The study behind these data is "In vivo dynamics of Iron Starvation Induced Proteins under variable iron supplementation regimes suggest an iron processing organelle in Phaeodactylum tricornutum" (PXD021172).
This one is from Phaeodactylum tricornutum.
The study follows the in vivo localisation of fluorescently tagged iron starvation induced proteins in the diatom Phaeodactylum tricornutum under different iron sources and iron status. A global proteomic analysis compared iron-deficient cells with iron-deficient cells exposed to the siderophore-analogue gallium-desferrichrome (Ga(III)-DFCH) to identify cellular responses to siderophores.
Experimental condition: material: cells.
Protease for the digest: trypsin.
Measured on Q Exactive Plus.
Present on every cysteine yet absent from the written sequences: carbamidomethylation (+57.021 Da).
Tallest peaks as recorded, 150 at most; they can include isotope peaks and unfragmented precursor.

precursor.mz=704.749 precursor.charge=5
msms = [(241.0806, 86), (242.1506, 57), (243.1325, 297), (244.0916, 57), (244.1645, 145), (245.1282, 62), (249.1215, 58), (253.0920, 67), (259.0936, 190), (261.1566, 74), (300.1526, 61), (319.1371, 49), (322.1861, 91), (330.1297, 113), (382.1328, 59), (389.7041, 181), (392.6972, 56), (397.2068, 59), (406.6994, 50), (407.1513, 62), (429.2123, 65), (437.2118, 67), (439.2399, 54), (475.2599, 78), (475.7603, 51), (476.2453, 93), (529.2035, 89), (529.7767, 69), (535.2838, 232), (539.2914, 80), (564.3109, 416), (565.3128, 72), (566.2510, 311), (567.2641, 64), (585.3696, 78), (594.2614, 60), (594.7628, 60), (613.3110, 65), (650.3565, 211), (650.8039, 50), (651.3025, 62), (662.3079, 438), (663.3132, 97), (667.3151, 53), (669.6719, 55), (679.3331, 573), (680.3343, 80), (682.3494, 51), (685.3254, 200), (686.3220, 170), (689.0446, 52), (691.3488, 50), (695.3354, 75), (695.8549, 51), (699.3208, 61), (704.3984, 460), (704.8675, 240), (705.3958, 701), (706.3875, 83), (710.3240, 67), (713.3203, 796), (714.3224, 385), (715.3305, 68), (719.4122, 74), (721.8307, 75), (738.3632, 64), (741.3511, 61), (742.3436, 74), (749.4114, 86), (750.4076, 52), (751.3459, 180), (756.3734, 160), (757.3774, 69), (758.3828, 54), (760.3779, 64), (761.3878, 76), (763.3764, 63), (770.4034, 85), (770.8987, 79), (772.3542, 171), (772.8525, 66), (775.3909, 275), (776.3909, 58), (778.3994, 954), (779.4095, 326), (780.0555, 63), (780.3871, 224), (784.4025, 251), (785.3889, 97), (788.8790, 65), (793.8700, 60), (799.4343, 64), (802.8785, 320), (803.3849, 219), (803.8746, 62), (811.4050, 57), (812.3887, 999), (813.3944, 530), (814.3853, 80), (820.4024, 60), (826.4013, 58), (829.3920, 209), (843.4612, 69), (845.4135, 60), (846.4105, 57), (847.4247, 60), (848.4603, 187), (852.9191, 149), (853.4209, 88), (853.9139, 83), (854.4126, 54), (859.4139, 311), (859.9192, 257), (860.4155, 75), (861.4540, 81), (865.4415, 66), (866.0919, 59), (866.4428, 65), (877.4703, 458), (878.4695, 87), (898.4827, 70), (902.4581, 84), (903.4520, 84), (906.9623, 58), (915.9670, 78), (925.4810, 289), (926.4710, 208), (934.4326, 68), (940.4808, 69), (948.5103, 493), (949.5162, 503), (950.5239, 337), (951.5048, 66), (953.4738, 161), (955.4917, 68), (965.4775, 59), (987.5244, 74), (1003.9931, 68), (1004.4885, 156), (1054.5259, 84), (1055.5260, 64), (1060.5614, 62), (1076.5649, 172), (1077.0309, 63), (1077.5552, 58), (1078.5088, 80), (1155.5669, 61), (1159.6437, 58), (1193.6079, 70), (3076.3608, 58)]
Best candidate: AIHDEFVIEEALM[Oxidation]TTVHAM[Oxidation]TATQAVVDSSSRK
ID confidence: near certain, 99%
Other possibilities: none
Modifications: oxidation on M13 and oxidation on M19 | Formula: C149H243N41O53S2 | Share of listed intensity explained: 52% | Bonds covered: 17 of 31 | Species: Phaeodactylum tricornutum | Stretches of unproven order: A1-H3, E10-L12, M13-T15, A18-T22, S28-K32
Explained peaks:
* 241.0806 = internal EE-H2O
* 243.1325 = internal IE
* 253.0920 = internal HD
* 259.0936 = internal EE
* 322.1861 = b3
* 330.1297 = internal EEA
* 382.1328 = internal HDE
* 389.7041 = y7^2
* 406.6994 = b7^2
* 437.2118 = b4
* 439.2399 = y8^2
* 529.2035 = internal HDEF
* 529.7767 = y10-H2O^2
* 564.3109 = y5
* 565.3128 = y5 13C
* 566.2510 = b5
* 662.3079 = y6-NH3
* 663.3132 = y6-NH3 13C
* 679.3331 = y6
* 680.3343 = y6 13C
* 685.3254 = a6
* 713.3203 = b6
* 714.3224 = b6 13C
* 715.3305 = b6 13C2
* 760.3779 = y7-H2O
* 761.3878 = y7-NH3
* 775.3909 = y15-H2O^2
* 778.3994 = y7
* 779.4095 = y7 13C
* 784.4025 = y15^2
* 812.3887 = b7
* 813.3944 = b7 13C
* 852.9191 = y16^2
* 853.4209 = y16^2 13C
* 877.4703 = y8
* 878.4695 = y8 13C
* 902.4581 = y17^2
* 925.4810 = b8
* 948.5103 = y9
* 949.5162 = y9 13C
* 950.5239 = y9 13C2
* 1054.5259 = b9
* 1055.5260 = b9 13C
* 1076.5649 = y10
* 1077.0309 = y20^2